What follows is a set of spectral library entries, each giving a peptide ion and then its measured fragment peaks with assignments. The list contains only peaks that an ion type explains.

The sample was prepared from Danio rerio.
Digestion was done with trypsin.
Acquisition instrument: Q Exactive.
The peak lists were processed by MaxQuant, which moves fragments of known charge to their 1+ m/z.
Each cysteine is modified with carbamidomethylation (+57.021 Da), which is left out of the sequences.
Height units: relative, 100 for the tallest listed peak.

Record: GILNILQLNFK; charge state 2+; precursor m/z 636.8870
101.071: 3 imm Q / 120.081: 13 imm F /
129.102: 9 y1-H2O / 130.086: 6 y1-NH3 /
143.118: 95 a2 / 147.113: 11 y1 /
171.113: 59 b2 / 199.180: 4 int. IL-CO /
200.139: 23 int. LN-CO / 227.175: 4 int. IL /
228.134: 75 int. LN / 242.150: 16 int. LQ /
284.197: 21 b3 / 294.181: 20 y2 /
341.218: 17 int. ILN / 355.234: 9 int. ILQ /
356.193: 4 int. QLN / 375.201: 3 int. LNF /
381.213: 10 b4-NH3 / 391.197: 9 y3-NH3 /
398.240: 19 b4 / 408.223: 38 y3 /
469.277: 9 int. NILQ / 483.327: 4 a5 /
494.297: 9 b5-NH3 / 504.280: 5 y4-NH3 /
511.324: 10 b5 / 521.308: 41 y4 /
628.369: 2 parent-NH3^2 / 632.341: 18 y5-NH3 /
649.365: 36 y5 / 745.423: 4 y6-NH3 /
762.450: 100 y6 / 875.534: 36 y7 /
972.544: 8 y8-NH3 / 989.577: 55 y8 /
1102.661: 19 y9
Match confidence: 0.99

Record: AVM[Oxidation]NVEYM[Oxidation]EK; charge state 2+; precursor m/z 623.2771
102.055: 6 imm E / 129.102: 22 y1-H2O /
130.087: 10 y1-NH3 / 136.076: 9 imm Y /
143.118: 100 a2 / 147.113: 22 y1 /
171.113: 55 b2 / 214.119: 8 int. NV /
247.110: 7 int. VM[Oxidation] / 254.149: 7 b3-CH4SO /
258.144: 12 y2-H2O / 262.085: 29 int. M[Oxidation]N /
276.155: 12 y2 / 318.148: 29 b3 /
359.189: 9 y3-CH4SO / 361.154: 22 int. VM[Oxidation]N /
423.190: 19 y3 / 432.192: 10 b4 /
440.148: 7 int. EYM[Oxidation] / 514.228: 7 b5-NH3 /
522.256: 16 y4-CH4SO / 531.255: 7 b5 /
538.221: 11 y8^2 / 586.253: 39 y4 /
651.296: 28 y5-CH4SO / 697.281: 12 y5-H2O /
715.295: 74 y5 / 750.365: 13 y6-CH4SO /
814.363: 28 y6 / 864.410: 25 y7-CH4SO /
928.406: 45 y7 / 1011.443: 58 y8-CH4SO /
1058.414: 11 y8-NH3 / 1075.447: 12 y8
Match confidence: 0.99